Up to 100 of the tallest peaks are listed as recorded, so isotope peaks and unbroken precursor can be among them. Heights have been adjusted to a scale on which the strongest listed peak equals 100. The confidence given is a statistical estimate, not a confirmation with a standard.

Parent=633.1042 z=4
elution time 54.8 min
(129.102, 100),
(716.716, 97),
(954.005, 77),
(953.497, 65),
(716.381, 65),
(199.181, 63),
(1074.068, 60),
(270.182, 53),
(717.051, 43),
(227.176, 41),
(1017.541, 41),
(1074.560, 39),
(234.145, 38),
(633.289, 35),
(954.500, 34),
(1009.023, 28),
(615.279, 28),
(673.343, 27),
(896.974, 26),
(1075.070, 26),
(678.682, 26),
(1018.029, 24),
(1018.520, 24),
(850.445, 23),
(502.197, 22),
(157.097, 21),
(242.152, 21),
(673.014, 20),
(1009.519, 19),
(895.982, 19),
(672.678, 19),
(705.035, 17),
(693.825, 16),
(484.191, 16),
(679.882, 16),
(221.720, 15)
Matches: {"GVLILQDLEEAKKELASMLVDSK": 0.90}
Modified residues: none
Elemental formula: C111H193N27O37S
Monoisotopic mass: 2528.3771 Da
Precursor mass error: +4.2 ppm
Bonds covered: 7 of 22
Taxon: Cellulophaga lytica
Observed mass: 2528.388 Da
Interpreted peaks:
129.102,a2
716.716,y19^3 isotope
954.005,y17^2 isotope
953.497,y17^2
716.381,y19^3
199.181,internal LI-CO
1074.068,y19^2
270.182,b3
717.051,y19^3 2nd isotope
227.176,internal LI
1074.560,y19^2 isotope
234.145,y2
954.500,y17^2 2nd isotope
1075.070,y19^2 2nd isotope
678.682,y18^3
157.097,b2
242.152,internal LQ
895.982,y16^2

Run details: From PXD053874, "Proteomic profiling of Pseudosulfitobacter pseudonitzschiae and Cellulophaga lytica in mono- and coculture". The study's record names Cellulophaga lytica and Pseudosulfitobacter pseudonitzschiae. Conditions of this sample: material: cells from agar colonies; medium: RMAR agar (1.2% agar). Protease: trypsin. Spectra from Orbitrap Exploris 480, fragmentation method HCD.